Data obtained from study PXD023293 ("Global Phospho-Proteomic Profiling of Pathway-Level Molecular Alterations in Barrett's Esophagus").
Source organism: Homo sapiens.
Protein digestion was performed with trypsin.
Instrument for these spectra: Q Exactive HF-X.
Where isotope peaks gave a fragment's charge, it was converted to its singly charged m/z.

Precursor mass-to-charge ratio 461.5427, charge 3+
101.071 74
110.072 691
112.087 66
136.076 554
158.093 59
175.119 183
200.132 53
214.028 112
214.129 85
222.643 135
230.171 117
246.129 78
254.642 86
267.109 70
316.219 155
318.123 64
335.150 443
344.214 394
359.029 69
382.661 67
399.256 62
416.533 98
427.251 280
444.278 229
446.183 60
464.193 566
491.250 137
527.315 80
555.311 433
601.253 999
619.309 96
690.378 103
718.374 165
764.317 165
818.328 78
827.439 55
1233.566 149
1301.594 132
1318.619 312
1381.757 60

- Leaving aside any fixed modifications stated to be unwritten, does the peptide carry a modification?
  Reportable modification: yes; a TMT 6/10/11-plex tag on the N-terminus, oxidation on M2 and carbamidomethylation on C7.

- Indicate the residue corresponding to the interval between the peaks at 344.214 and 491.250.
  For a gap of 147.036, the match is methionine (M) with oxidation, with residue mass 147.035.

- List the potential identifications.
  * (+229.16)-NM(+15.99)QYHEC(+57.02)R: 99%

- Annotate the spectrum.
  101.071 → immonium Q
110.072 → immonium H
112.087 → immonium R-NH3
136.076 → immonium Y
158.093 → y1-NH3
175.119 → y1
230.171 → cleaved tag
267.109 → internal HE
316.219 → a1
318.123 → y2-NH3
335.150 → y2
344.214 → b1
382.661 → y5++
427.251 → b2-CH4SO
446.183 → y3-H2O
464.193 → y3
491.250 → b2
555.311 → b3-CH4SO
601.253 → y4
619.309 → b3
718.374 → b4-CH4SO
764.317 → y5

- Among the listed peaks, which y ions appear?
  y1, y2, y3, y4 and y5.

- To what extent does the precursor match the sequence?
  The expected m/z is 461.5429, making the error -0.5 ppm.

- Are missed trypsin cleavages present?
  No.